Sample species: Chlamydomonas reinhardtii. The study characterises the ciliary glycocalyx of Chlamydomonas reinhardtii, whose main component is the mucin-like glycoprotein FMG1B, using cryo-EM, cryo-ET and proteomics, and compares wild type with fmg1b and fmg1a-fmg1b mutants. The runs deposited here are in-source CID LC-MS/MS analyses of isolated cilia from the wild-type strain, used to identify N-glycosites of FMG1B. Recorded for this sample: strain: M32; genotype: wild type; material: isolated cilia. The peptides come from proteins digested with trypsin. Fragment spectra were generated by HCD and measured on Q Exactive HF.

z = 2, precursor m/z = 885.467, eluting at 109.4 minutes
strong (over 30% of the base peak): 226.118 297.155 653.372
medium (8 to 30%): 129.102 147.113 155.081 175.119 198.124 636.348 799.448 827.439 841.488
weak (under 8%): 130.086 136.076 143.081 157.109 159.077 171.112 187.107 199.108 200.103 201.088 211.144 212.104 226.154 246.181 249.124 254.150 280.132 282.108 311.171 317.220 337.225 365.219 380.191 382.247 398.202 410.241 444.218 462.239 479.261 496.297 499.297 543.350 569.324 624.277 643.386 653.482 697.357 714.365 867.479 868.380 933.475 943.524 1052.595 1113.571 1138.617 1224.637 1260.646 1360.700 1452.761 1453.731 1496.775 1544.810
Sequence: PQAITFTATADPGPLNR, 55%
Peaks accounted for:
155.08  int. PG
157.11  y1-18
175.12  y1
198.12  a2
200.10  int. QA
211.14  int. PL
226.12  b2
249.12  int. TF
280.13  b3-17
297.16  b3
365.22  int. PGPL
382.25  a4
410.24  b4
479.26  int. PGPLN
499.30  y4
636.35  y6-17
653.37  y6
1544.81  y15